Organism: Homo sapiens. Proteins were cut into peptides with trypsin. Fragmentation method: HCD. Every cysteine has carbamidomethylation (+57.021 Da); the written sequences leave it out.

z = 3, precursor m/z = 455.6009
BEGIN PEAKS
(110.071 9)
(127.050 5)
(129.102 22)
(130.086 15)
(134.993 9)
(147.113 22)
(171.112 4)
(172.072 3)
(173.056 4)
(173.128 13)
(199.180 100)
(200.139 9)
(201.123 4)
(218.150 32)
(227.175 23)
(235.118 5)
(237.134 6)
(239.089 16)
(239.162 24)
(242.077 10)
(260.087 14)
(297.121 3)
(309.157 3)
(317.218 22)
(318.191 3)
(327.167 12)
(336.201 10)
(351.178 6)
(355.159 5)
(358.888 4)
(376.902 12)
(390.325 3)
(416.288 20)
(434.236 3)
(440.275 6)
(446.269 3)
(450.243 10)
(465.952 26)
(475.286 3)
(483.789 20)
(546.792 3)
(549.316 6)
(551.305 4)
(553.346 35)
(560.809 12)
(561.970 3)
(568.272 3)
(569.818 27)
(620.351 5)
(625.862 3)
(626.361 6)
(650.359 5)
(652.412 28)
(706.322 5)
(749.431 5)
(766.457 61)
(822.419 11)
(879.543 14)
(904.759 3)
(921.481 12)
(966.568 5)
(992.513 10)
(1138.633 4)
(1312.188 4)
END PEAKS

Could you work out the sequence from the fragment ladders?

Precursor m/z 455.6009, charge 3+, neutral mass 1363.781 Da.

From a start of water plus a proton (19.018), the y ions read from the C-terminal end:
y1 147.113: +128.095 = K
y2 218.150: +71.037 = A
y3 317.218: +99.068 = V
y4 416.288: +99.070 = V
y5 553.346: +137.058 = H
y6 652.412: +99.066 = V
y7 766.457: +114.045 = N
y8 879.543: +113.086 = L/I
y9 966.568: +87.025 = S
y11 1138.633: +172.065 = a mass that would fit A + T, or D + G
Subtracting the last y ion from MH+: 226.16 = possibly L/I + L/I

Sequence with mass gaps: [gap 226.16][gap 172.065]SLNVHVVAK. L = Leu or Ile.

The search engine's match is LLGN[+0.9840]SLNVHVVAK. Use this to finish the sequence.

226.16 = LL (calculated 226.168)
172.065 = GN[+0.9840] (calculated 172.048)
Calculated mass 1363.782 Da; observed 1363.781 Da.

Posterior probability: 99%
Fragment annotation:
m/z 147.113: y1
m/z 218.150: y2
m/z 317.218: y3
m/z 416.288: y4
m/z 553.346: y5
m/z 652.412: y6
m/z 766.457: y7
m/z 879.543: y8
m/z 440.275: y8(2+)
m/z 966.568: y9
m/z 483.789: y9(2+)
m/z 1138.633: y11
m/z 569.818: y11(2+)
m/z 626.361: y12(2+)
m/z 227.175: b2
m/z 129.102: y1-H2O
m/z 130.086: y1-NH3
m/z 200.139: y2-H2O
m/z 201.123: y2-NH3
m/z 749.431: y7-NH3
m/z 560.809: y11-H2O(2+)
m/z 199.180: a2
m/z 171.112: internal-LG
m/z 173.056: internal-GN[+0.9840]
m/z 237.134: internal-VH
m/z 242.077: internal-GN[+0.9840]S-H2O
m/z 260.087: internal-GN[+0.9840]S
m/z 336.201: internal-VHV
m/z 351.178: internal-NVH
m/z 450.243: internal-NVHV
m/z 110.071: immonium H